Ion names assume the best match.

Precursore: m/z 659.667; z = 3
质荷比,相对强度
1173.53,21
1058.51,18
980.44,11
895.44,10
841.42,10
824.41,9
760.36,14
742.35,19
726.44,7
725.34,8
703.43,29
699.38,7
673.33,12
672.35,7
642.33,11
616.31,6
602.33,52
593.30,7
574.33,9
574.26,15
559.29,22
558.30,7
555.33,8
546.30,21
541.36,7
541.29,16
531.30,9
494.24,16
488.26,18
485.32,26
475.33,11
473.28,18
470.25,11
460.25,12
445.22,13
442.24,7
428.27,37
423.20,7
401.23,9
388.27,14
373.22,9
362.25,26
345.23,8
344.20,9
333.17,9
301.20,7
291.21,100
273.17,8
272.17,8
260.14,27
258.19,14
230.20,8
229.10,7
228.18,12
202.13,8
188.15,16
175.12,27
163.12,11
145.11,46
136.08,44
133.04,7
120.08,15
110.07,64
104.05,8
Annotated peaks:
104.05 imm M
110.07 imm H
136.08 imm Y
145.11 tag ion
273.17 b1
291.21 y1
345.23 y2-17
362.25 y2
445.22 b3
475.33 y3
574.26 b4
673.33 b5
703.43 y5
742.35 b6-18
760.36 b6
824.41 y13(2+)
841.42 b7-18
Match: [iTRAQ4plex]-QGDEVSVHYDPMIAK[iTRAQ4plex]
Confidence: firm, 99%
Other possibilities: none
PTMs: an iTRAQ 4-plex tag on the N-terminus and an iTRAQ 4-plex tag on K15
Species: Mus musculus

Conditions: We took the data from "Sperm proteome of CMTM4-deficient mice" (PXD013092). The sample was obtained from Mus musculus. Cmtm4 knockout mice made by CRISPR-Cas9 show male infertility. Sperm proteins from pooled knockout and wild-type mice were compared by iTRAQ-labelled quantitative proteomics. The protease used was trypsin. Data acquired on Q Exactive.